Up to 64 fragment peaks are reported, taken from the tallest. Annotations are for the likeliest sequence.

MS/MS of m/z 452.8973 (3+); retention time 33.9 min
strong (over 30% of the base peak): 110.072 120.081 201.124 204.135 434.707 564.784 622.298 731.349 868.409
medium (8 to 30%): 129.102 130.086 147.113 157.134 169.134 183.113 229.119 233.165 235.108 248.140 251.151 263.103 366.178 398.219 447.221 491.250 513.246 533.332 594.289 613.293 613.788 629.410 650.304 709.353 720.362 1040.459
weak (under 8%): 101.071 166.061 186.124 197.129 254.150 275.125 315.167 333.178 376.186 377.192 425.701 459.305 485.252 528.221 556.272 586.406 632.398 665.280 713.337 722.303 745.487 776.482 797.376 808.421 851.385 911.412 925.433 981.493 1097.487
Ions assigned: y1 +K 147.113, y2 +G 204.135, y3 +E 333.178, y4 +N 447.221, y5 +F 594.289, y6 +H 731.349, y6^2 366.178, y7 +H 868.409, y7^2 434.707, y8 +I 981.493, y8^2 491.250, y9^2 +F 564.784, y10^2 +D 622.298, b2 +LD 229.119, b3 +F 376.186, y1-H2O 129.102, y1-NH3 130.086, y2-H2O 186.124, y3-H2O 315.167, y6-H2O 713.337, y7-NH3 851.385, y7-H2O^2 425.701, y9-NH3^2 556.272, y10-H2O^2 613.293, y10-NH3^2 613.788, a2 201.124, DF-CO internal 235.108, IH internal 251.151, DF internal 263.103, HH internal 275.125, FIH internal 398.219, DFIH internal 513.246, HFNE internal 528.221, immonium H 110.072, immonium F 120.081
Match: LDFIHHFNEGK (99%)
Elemental formula: C63H89N17O17
Mass error: +5.8 ppm
Backbone bonds with an ion: 10 of 10
Observed mass: 1355.670 Da
Order not fixed by the main ion series: none

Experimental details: Taxonomy: Homo sapiens. Sample details: clinical group: histologically normal; time: adult; material: kidney; extract: basic reversed-phase peptide fractionation; method: basic reversed-phase fractionation, LTQ Orbitrap Velos; fraction: 14. Fragmented using HCD.